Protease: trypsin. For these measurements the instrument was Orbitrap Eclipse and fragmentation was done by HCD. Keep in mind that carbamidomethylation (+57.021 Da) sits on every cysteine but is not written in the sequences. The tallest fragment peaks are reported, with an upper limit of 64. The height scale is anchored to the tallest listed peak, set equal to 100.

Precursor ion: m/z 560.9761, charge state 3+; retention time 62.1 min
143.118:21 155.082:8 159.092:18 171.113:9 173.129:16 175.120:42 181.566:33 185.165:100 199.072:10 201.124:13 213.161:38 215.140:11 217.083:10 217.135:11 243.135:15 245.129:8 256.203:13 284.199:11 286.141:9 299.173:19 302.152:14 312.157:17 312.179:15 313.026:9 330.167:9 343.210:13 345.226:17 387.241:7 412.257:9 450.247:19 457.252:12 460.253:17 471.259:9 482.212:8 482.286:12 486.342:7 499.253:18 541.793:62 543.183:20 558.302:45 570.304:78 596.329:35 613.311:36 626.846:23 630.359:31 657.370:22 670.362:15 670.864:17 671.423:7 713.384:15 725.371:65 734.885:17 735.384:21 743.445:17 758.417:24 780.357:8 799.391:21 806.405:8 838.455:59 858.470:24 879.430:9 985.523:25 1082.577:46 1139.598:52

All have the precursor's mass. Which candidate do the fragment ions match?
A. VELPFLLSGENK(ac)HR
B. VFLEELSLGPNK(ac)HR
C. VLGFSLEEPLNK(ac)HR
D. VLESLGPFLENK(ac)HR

D
Number of matched b and y ions: 6 for A, 4 for B, 6 for C and 15 for D.

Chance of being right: 99%
Peaks accounted for:
mz,ion
143.118,immonium K(ac)
155.082,int. GP
171.113,int. LG
173.129,int. SL-CO
175.120,y1
185.165,a2
199.072,int. ES-H2O
201.124,int. SL
213.161,b2
215.140,int. LE-CO
217.083,int. ES
217.135,int. PF-CO
243.135,int. LE
245.129,int. PF
302.152,int. GPF
312.157,int. LES-H2O
312.179,y2
330.167,int. LES
482.286,y3
541.793,y8++
570.304,y9++
596.329,y4
626.846,y10++
670.362,y11++
670.864,y11++ M+1
725.371,y5
734.885,y12++
735.384,y12++ M+1
838.455,y6
985.523,y7
1082.577,y8
1139.598,y9